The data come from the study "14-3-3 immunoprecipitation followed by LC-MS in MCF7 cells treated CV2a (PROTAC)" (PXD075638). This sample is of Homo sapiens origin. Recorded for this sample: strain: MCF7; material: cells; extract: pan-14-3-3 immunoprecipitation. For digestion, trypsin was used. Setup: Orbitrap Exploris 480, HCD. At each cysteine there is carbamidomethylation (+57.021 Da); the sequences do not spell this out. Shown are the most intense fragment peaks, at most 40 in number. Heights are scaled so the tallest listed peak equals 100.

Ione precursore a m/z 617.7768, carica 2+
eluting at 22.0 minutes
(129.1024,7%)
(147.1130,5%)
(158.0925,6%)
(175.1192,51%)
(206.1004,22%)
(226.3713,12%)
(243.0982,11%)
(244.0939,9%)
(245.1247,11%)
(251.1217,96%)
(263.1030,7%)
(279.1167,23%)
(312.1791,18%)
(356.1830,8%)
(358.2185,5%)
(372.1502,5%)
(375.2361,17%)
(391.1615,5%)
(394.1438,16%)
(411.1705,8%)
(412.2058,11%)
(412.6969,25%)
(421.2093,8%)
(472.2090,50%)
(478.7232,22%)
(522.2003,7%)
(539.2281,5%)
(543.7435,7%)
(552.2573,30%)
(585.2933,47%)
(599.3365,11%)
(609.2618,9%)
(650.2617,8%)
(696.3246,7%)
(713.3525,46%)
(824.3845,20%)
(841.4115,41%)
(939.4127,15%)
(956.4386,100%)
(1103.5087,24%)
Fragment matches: 175.12 = y1 | 312.18 = y2 | 472.21 = y3 | 585.29 = y4 | 713.35 = y5 | 841.41 = y6 | 421.21 = y6 2+ | 956.44 = y7 | 478.72 = y7 2+ | 1103.51 = y8 | 552.26 = y8 2+ | 279.12 = b2 | 394.14 = b3 | 522.20 = b4 | 650.26 = b5 | 158.09 = y1-NH3 | 696.32 = y5-NH3 | 824.38 = y6-NH3 | 412.70 = y6-NH3 2+ | 939.41 = y7-NH3 | 543.74 = y8-NH3 2+ | 251.12 = a2 | 609.26 = precursor-NH3 2+ | 244.09 = internal DQ | 263.10 = internal FD | 372.15 = internal DQQ | 391.16 = internal FDQ
Leading candidate: MFDQQICHR 99%
Modified residues: only the fixed ones
Elemental formula: C51H79N17O15S2
Calculated monoisotopic mass: 1233.5383 Da
Error: +0.6 ppm
Protein's organism: Homo sapiens
Precursor neutral mass: 1233.539 Da